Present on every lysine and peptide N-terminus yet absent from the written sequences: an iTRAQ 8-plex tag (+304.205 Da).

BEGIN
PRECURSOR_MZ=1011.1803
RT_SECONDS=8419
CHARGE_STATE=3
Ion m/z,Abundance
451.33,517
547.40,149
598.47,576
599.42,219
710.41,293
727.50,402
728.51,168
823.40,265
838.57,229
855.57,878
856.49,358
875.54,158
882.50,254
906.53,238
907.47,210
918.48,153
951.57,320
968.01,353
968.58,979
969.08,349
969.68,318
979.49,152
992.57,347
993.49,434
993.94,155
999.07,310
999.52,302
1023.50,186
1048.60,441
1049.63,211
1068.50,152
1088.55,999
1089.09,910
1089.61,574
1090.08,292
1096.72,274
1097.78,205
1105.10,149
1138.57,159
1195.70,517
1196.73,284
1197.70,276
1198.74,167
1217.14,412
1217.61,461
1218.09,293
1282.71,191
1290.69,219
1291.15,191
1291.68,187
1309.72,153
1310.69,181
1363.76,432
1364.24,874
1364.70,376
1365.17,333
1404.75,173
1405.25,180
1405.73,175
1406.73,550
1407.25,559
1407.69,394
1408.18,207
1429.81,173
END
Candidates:
1. LEGGSSNVFSM[Oxidation]FEQTQIQEFK at M+1 (moderate)
2. LEGGSSNVFSM[Oxidation]FEQTQ[Deamidated]IQEFK (very weak)
Observed mass: 3030.519 Da (M+1 peak)
Annotated peaks (top candidate): 451.33 -> y(1), 547.40 -> b(2), 598.47 -> y(2), 599.42 -> y(2) 13C, 727.50 -> y(3), 728.51 -> y(3) 13C, 838.57 -> y(4)-17, 855.57 -> y(4), 856.49 -> y(4) 13C, 918.48 -> y(12)^2+, 968.01 -> b(15)^2+, 968.58 -> y(5), 1048.60 -> b(8), 1049.63 -> b(8) 13C, 1088.55 -> b(17)^2+, 1096.72 -> y(6), 1097.78 -> y(6) 13C, 1195.70 -> b(9), 1196.73 -> b(9) 13C, 1197.70 -> y(7), 1198.74 -> y(7) 13C, 1217.14 -> b(19)^2+, 1282.71 -> b(10), 1290.69 -> b(20)^2+, 1429.81 -> b(11)

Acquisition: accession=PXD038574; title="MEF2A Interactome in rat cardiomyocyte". The sample under study is from Rattus norvegicus. The sample: strain: Sprague Dawley; material: primary neonatal cardiomyocytes; treatment: anti-Flag immunoprecipitation; medium: DMEM/F12 with 10% fetal bovine serum; mixed conditions: 3 Flag-MEF2A transfected and 3 non-transfected control IPs. Digestion protease: trypsin. Spectra were acquired by CID fragmentation; the instrument was Orbitrap Fusion. Expect fragment mass errors of up to 0.5 m/z.